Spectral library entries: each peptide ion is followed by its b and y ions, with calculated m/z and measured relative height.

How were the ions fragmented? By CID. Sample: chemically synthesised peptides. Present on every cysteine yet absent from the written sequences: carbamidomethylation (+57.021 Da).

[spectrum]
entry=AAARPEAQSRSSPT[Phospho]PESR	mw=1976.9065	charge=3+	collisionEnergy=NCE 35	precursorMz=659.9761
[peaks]
858.89|0.320 b16^2
853.35|0.020 y7
804.85|0.050 y14^2
795.41|0.040 b8
766.31|0.050 y6
756.33|0.100 y13^2
745.84|0.080 b14^2
691.81|0.040 y12^2
669.26|0.010 y5
606.81|0.240 b12^2
596.32|0.090 b6
592.26|0.030 y10^2
563.29|0.040 b11^2
519.78|0.050 b10^2
488.25|1.000 y4
470.69|0.050 y8^2
370.22|0.030 b4
262.15|0.300 y2

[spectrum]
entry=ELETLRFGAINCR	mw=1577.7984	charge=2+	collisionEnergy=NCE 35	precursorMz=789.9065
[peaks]
1404.69|0.060 b12
1244.66|0.080 b11
1130.62|0.130 b10
1017.54|0.060 b9
993.50|0.010 y8
946.50|0.040 b8
889.48|0.040 b7
837.40|0.450 y7
742.41|0.180 b6
725.39|1.000 y12^2
702.85|0.040 b12^2
690.34|0.280 y6
668.84|0.040 y11^2
633.31|0.060 y5
622.84|0.010 b11^2
604.32|0.700 y10^2
586.31|0.020 b5
565.81|0.010 b10^2
562.28|0.070 y4
553.80|0.060 y9^2
497.26|0.030 y8^2
473.22|0.030 b4
449.19|0.090 y3
419.21|0.030 y7^2
372.18|0.020 b3
371.71|0.020 b6^2
335.15|0.030 y2

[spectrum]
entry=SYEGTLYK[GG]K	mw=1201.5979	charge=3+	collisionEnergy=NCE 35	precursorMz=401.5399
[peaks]
665.40|0.070 y4
651.30|0.050 b6
558.29|0.080 y8^2
552.31|0.500 y3
538.21|0.100 b5
476.76|1.000 y7^2
437.17|0.010 b4
412.24|0.210 y6^2
389.25|0.270 y2
383.73|0.120 y5^2
380.15|0.130 b3
333.20|0.090 y4^2
276.66|0.160 y3^2
251.10|0.470 b2
147.11|0.030 y1

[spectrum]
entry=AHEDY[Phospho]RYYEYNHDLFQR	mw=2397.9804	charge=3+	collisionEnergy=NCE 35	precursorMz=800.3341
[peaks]
1584.58|0.090 b11
1470.54|0.090 b10
1384.63|0.050 y10
1307.47|0.170 b9
1221.56|0.060 y9
1178.43|0.070 b8
1112.94|0.100 b16^2
1095.95|0.650 y15^2
1092.52|0.180 y8
1048.91|0.200 b15^2
1031.43|0.540 y14^2
1015.37|0.070 b7
975.38|0.280 b14^2
973.91|0.820 y13^2
929.46|0.260 y7
918.84|0.540 b13^2
861.32|0.300 b12^2
852.30|0.140 b6
815.42|0.270 y6
792.79|0.340 b11^2
774.35|1.000 y11^2
735.77|0.320 b10^2
696.20|0.110 b5
692.82|0.220 y10^2
678.36|0.490 y5
654.24|0.490 b9^2
611.29|0.050 y9^2
589.72|0.050 b8^2
563.33|0.630 y4
546.76|0.140 y8^2
508.19|0.070 b7^2
465.23|0.090 y7^2
453.17|0.230 b4
450.25|0.140 y3
426.66|0.060 b6^2
408.21|0.230 y6^2
348.60|0.020 b5^2
338.15|0.130 b3
303.18|0.060 y2
282.17|0.020 y4^2
227.09|0.010 b4^2

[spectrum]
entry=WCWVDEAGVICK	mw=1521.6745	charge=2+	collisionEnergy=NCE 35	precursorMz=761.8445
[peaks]
1376.58|0.050 b11
1336.60|0.030 y11
1216.55|0.120 b10
1176.57|1.000 y10
1103.46|0.170 b9
1004.39|0.040 b8
990.49|0.450 y9
947.37|0.110 b7
891.42|0.530 y8
876.33|0.060 b6
776.40|0.180 y7
747.29|0.090 b5
668.80|0.090 y11^2
647.35|0.220 y6
632.26|0.140 b4
588.79|0.030 y10^2
576.32|0.330 y5
533.20|0.180 b3
519.30|0.080 y4
446.22|0.030 y8^2
420.23|0.320 y3
347.12|0.320 b2
307.14|0.170 y2

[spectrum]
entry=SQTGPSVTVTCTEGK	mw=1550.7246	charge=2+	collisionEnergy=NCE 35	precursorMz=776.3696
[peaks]
1405.63|0.010 b14
1348.60|0.030 b13
1336.64|0.300 y13
1235.59|0.430 y12
1219.56|0.010 b12
1178.57|0.400 y11
1118.51|0.020 b11
1081.52|0.040 y10
994.49|0.140 y9
958.48|0.030 b10
895.42|1.000 y8
857.44|0.080 b9
794.37|0.180 y7
758.37|0.250 b8
732.85|0.020 y14^2
695.30|0.510 y6
668.82|0.690 y13^2
657.32|0.100 b7
618.30|0.090 y12^2
594.26|0.130 y5
589.79|0.130 y11^2
558.25|0.010 b6
541.26|0.020 y10^2
434.22|0.050 y4
374.17|0.030 b4
333.18|0.020 y3
317.15|0.060 b3

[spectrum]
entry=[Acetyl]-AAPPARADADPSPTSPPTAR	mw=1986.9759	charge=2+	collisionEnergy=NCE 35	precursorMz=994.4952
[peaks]
1447.68|0.020 b15
1196.59|0.070 y12
1162.55|0.010 b12
1010.53|1.000 y10
978.46|0.770 b10
902.45|0.020 y18^2
863.44|0.010 b9
826.44|0.020 y8
792.40|0.180 b8
541.31|0.030 y5

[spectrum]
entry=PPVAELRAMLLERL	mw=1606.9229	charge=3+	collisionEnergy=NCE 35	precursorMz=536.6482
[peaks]
845.49|0.010 y7
755.94|1.000 y13^2
738.92|0.020 b13^2
707.42|0.280 y12^2
660.87|0.050 b12^2
657.88|0.180 y11^2
643.41|0.020 y5
622.36|0.050 y10^2
596.35|0.010 b11^2
557.84|0.490 y9^2
530.33|0.020 y4
501.30|0.040 y8^2
494.26|0.150 b5
483.27|0.030 b9^2
417.25|0.020 y3
382.23|0.020 b7^2
365.22|0.020 b4
294.18|0.020 b3
288.20|0.020 y2

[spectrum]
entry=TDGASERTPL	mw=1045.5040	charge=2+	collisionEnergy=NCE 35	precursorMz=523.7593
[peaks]
945.46|0.010 y9
915.42|0.050 b9
830.44|0.690 y8
818.36|1.000 b8
773.42|0.070 y7
717.32|0.170 b7
702.38|0.990 y6
615.35|0.370 y5
561.22|0.080 b6
486.30|0.340 y4
473.24|0.100 y9^2
458.21|0.450 b9^2
432.17|0.140 b5
415.72|0.180 y8^2
409.69|0.100 b8^2
387.21|0.020 y7^2
359.16|0.030 b7^2
345.14|0.350 b4
330.20|0.160 y3
274.10|0.160 b3
229.15|0.710 y2
217.08|0.250 b2

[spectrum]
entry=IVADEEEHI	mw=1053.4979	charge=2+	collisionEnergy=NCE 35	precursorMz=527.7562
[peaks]
941.42|0.040 y8
923.41|0.020 b8
842.35|1.000 y7
771.32|0.110 y6
657.31|0.030 b6
656.29|0.040 y5
471.21|0.130 y8^2
462.21|0.130 b8^2
421.68|0.030 y7^2
399.22|0.030 b4
398.20|0.020 y3
284.20|0.030 b3
269.16|0.020 y2
213.16|0.190 b2

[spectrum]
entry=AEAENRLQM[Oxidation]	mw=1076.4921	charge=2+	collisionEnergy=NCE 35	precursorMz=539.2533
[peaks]
912.45|1.000 b8
877.42|0.380 y7
806.38|0.190 y6
784.39|0.620 b7
677.34|0.260 y5
671.31|0.190 b6
563.30|0.080 y4
515.21|0.030 b5
503.73|0.050 y8^2
456.73|0.140 b8^2
439.21|0.660 y7^2
407.20|0.170 y3
401.17|0.110 b4
392.70|0.020 b7^2
294.11|0.220 y2
272.12|0.080 b3
201.09|0.210 b2
166.05|0.280 y1

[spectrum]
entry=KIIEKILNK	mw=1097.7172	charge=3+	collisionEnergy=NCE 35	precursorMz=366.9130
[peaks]
612.41|0.200 b5
487.32|0.267 y4
485.82|1.000 y8^2
484.31|0.133 b4
476.81|0.200 b8^2
429.28|0.600 y7^2
374.24|0.333 y3
355.27|0.667 b3
308.21|0.200 y5^2
261.16|0.133 y2
244.17|0.467 y4^2
242.66|0.067 b4^2
242.19|0.067 b2
147.11|0.133 y1

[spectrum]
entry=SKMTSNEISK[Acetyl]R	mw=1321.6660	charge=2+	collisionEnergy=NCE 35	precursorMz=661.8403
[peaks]
1148.56|0.090 b10
1107.55|0.980 y9
978.46|0.060 b9
976.51|1.000 y8
891.42|0.140 b8
875.46|0.560 y7
788.43|0.280 y6
778.34|0.090 b7
674.38|0.150 y5
649.30|0.040 b6
618.32|0.130 y10^2
554.28|0.050 y9^2
545.34|0.370 y4
535.25|0.060 b5
488.76|0.010 y8^2
448.22|0.120 b4
432.26|0.440 y3
347.17|0.190 b3
345.22|0.060 y2
216.13|0.170 b2

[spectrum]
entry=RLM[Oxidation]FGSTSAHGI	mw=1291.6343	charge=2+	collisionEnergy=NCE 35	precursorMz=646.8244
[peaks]
1023.46|0.010 y10
967.47|0.950 b9
896.43|0.110 b8
876.42|0.030 y9
809.40|0.050 b7
729.35|0.020 y8
708.35|0.030 b6
672.33|0.010 y7
621.32|0.030 b5
585.30|0.020 y6
581.28|0.950 b11^2
568.77|0.020 y11^2
564.30|0.020 b4
552.77|1.000 b10^2
512.23|0.020 y10^2
484.25|0.040 y5
417.23|0.030 b3
397.22|0.030 y4
326.18|0.200 y3